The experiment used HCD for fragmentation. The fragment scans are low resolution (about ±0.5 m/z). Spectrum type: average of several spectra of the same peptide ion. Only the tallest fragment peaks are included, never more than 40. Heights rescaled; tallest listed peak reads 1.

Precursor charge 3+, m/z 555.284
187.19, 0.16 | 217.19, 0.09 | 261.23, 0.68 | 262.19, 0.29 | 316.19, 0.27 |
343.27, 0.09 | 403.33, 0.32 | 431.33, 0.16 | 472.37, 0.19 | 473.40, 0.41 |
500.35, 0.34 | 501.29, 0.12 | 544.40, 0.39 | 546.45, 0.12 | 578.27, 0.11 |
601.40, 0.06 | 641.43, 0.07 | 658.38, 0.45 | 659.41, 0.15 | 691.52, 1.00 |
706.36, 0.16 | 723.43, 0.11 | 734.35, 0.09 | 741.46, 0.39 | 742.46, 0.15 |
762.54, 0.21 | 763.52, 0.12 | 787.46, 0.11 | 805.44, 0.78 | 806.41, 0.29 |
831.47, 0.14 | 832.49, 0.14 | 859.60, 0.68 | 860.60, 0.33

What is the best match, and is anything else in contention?
VKDEEGM[Oxidation]PAFALVNK [confident]

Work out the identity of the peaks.
mz,ion
261.23,y2
343.27,b3
403.33,b7++
472.37,b4
473.40,y4
544.40,y5
601.40,b5
641.43,b6-NH3
658.38,b6
659.41,b6 iso1
691.52,y6
762.54,y7
763.52,y7 iso1
787.46,b7-H2O
805.44,b7
806.41,b7 iso1
859.60,y8
860.60,y8 iso1

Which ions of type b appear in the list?
b3, b4, b5, b6 and b7.

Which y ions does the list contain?
y2, y4, y5, y6, y7 and y8.

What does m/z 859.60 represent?
The ion observed at m/z 859.60 is y8. It represents the last 8 residues (PAFALVNK), charge 1+.